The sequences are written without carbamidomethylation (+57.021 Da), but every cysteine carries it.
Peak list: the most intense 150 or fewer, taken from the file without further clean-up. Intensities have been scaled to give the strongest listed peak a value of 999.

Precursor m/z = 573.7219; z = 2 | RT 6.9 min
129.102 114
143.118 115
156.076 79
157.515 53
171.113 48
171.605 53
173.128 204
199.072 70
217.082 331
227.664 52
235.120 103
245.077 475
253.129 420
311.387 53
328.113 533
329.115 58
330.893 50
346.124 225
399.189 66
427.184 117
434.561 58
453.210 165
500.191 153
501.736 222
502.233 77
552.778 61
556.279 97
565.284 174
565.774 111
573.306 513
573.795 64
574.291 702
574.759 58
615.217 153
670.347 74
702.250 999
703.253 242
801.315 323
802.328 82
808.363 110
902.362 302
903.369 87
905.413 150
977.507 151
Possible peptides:
1. DETVSDCSPH: 0.99
Mass error: -0.2 ppm; Intensity explained: 55%; Backbone bonds with an ion: 7 of 9; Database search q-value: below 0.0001; Organism: Homo sapiens; Cleavage: one end was not made by the enzyme; Residues the ladder does not order: D1-E2, C7-S8
Fragment assignments: 156.076: y1 +H | 253.129: y2 +P | 500.191: y4 +CS | 615.217: y5 +D | 702.250: y6 +S | 801.315: y7 +V | 902.362: y8 +T | 245.077: b2 +DE | 346.124: b3 +T | 235.120: y2-H2O | 328.113: b3-H2O | 427.184: b4-H2O | 217.082: a2 | 329.115: b3-H2O isotope | 703.253: y6 isotope | 903.369: y8 isotope

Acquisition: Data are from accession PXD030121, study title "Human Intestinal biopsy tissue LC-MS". Sample: Homo sapiens. The proteins had been digested by trypsin. The measurements used Orbitrap Exploris 480 as the mass spectrometer and HCD for fragmentation.